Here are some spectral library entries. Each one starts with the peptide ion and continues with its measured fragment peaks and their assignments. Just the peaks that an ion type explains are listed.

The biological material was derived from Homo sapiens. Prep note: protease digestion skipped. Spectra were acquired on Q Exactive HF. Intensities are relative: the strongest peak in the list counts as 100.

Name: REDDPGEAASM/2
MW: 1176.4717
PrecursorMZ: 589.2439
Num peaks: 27
84.045 4 imm(E-H2O)
102.055 6 imm(E)
104.053 5 imm(M)
143.082 3 internal AA
150.059 28 y1
159.077 5 internal AS
212.104 2 internal AAS-H2O
219.080 7 y2-H2O
230.114 3 internal AAS
237.091 50 y2
284.125 3 internal PGE
290.117 5 y3-H2O
308.128 2 y3
335.644 7 b6++
391.160 3 b7-H2O++
401.178 3 b3
471.201 5 b9++
514.717 5 b10++
516.206 51 b4
580.240 5 prec-H2O++
662.279 3 y7
670.279 13 b6
799.323 100 b7
870.359 83 b8
913.402 18 a9
941.396 47 b9
1028.424 5 b10
Reliability: high